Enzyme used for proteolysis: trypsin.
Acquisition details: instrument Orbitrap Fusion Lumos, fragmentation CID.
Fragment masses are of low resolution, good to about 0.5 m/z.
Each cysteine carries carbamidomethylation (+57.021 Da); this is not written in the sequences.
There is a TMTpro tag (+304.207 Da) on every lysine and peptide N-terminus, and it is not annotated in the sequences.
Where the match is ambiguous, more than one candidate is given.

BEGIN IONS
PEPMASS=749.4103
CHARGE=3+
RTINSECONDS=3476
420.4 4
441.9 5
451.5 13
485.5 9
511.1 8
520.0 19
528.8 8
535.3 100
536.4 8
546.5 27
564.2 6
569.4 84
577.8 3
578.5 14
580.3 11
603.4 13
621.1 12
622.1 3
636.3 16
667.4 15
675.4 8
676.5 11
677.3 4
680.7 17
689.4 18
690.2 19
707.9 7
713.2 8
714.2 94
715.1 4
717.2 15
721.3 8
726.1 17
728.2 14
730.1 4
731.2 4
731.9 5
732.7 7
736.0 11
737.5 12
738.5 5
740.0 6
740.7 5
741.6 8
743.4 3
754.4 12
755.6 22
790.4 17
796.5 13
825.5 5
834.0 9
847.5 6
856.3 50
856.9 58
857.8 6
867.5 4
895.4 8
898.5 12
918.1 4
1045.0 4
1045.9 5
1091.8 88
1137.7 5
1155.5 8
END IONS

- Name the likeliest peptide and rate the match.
  DDPHLSSVPVVESEK 99%

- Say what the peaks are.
  420.4	b1
441.9	b5(2+)
451.5	y1
485.5	b6(2+)
520.0	b7-H2O(2+)
528.8	b7(2+)
535.3	b2
536.4	b2 iso1
546.5	y7(2+)
569.4	b8-H2O(2+)
578.5	b8(2+)
667.4	y3
676.5	b10(2+)
726.1	b11(2+)
790.4	b12(2+)
796.5	y4
834.0	b13(2+)
856.9	y13(2+)
895.4	y5
898.5	b14(2+)
1091.8	y7
1137.7	b8-H2O

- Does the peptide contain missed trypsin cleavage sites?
  Zero missed sites.

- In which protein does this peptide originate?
  Spliceosome-associated protein CWC27 homolog (CWC27, Q6UX04), residues 238 to 252.

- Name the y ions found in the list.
  y1, y3, y4, y5, y7 and y13.

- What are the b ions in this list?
  b1, b2, b5, b6, b7, b8, b10, b11, b12, b13 and b14.